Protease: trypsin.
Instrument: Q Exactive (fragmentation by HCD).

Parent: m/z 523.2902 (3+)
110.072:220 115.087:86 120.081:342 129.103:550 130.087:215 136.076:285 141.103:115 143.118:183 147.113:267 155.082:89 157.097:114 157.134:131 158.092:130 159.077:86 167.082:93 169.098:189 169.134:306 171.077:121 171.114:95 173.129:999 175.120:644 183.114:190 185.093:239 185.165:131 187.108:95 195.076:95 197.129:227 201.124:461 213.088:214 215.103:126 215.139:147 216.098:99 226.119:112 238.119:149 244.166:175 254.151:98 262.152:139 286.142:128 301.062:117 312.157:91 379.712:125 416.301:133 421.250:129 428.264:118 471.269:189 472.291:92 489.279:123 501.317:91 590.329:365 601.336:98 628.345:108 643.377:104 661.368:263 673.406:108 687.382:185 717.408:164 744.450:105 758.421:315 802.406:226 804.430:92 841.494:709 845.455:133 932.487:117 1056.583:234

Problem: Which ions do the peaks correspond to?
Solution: 175.120 y1+, 416.301 y3+, 673.406 y5+, 841.494 y7+, 421.250 y7++, 1056.583 y9+, 201.124 b2+, 158.092 y1-NH3+, 183.114 b2-H2O+, 173.129 a2+, 312.157 DPV internal

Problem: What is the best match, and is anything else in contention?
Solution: SLDPVSQPAQELKR (0.99)

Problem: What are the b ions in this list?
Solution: b2.

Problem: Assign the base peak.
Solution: m/z 173.129 is labelled a2+, which refers to the first 2 residues (SL), charge 1+, minus CO.